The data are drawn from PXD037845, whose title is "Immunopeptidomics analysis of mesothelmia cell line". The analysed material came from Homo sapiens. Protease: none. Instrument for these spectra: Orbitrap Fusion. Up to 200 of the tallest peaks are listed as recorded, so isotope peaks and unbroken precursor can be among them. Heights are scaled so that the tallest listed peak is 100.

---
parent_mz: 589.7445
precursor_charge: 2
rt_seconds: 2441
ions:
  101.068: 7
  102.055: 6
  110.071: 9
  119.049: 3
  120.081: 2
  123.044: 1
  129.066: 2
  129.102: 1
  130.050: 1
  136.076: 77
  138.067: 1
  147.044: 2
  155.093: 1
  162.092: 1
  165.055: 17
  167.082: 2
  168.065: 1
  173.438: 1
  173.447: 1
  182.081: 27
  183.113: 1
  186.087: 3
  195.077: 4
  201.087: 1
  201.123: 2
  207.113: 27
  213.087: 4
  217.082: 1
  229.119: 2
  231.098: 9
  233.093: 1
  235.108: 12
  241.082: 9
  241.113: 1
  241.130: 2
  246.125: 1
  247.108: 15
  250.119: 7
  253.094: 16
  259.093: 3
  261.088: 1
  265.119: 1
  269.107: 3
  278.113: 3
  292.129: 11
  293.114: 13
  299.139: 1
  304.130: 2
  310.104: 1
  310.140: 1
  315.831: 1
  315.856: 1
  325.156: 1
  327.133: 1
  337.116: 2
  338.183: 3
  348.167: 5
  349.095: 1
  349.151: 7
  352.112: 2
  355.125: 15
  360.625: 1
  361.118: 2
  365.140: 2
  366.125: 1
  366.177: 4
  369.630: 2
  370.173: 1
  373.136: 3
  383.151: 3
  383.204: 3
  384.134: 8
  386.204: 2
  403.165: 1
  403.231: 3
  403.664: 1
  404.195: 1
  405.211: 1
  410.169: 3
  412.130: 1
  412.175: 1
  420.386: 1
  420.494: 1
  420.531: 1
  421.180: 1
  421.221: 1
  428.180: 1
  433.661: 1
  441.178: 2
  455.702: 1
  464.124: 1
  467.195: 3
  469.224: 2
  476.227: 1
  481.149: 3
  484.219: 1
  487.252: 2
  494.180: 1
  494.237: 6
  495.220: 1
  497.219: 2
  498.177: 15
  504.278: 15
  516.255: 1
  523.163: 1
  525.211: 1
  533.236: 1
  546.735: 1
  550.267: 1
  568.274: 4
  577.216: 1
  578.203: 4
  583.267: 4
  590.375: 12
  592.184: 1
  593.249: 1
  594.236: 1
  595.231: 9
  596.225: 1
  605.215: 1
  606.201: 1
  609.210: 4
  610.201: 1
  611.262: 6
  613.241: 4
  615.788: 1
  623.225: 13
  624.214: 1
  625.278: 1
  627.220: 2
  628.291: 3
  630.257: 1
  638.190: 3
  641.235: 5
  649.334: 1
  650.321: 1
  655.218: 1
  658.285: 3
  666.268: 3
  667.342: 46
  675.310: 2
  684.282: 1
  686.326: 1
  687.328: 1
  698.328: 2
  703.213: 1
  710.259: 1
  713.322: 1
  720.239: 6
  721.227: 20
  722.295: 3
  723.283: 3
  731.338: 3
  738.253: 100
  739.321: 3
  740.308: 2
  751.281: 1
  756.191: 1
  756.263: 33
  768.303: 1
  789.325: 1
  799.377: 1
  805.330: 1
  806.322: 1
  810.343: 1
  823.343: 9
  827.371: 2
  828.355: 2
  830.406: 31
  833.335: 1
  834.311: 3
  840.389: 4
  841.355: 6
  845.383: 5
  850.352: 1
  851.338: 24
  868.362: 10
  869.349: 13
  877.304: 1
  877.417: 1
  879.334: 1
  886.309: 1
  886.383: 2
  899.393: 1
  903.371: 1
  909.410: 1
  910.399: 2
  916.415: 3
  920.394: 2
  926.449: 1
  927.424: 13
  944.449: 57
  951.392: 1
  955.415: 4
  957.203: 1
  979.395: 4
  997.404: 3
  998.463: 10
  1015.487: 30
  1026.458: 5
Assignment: EENMHDLQY, probability 0.99
Chemical formula: C49H71N13O19S
Monoisotopic mass: 1177.4710 Da
Precursor error: +2.9 ppm
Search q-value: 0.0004
Protein's organism: Homo sapiens
Order taken from the database: none
Marked peaks: a1 102.055, immonium H 110.071, immonium Y 136.076, y1 182.081, a2 231.098, b2-H2O 241.082, b2 259.093, y2-H2O 292.129, y2-NH3 293.114, y2 310.140, b3-H2O 355.125, int(HDL) 366.177, b6-H2O++ 369.630, b3 373.136, int(NMH) 383.151, int(MHD) 384.134, y3-H2O 405.211, int(HDLQ) 494.237, int(MHDL) 497.219, int(NMHD) 498.177, a5 613.241, b5-H2O 623.225, b5-NH3 624.214, b5 641.235, y5-NH3 658.285, y5 675.310, b6-H2O 738.253, b6 756.263, y6-NH3 789.325, a7 841.355, b7-H2O 851.338, b7 869.349, y7-NH3 903.371, y7 920.394, b8-H2O 979.395, b8 997.404
Likely interfering peptide: YANYYTREV (2+), giving b2 235.108, b3 349.151, y3 403.231, y4 504.278, y5 667.342, y6 830.406, y7 944.449, y8 1015.487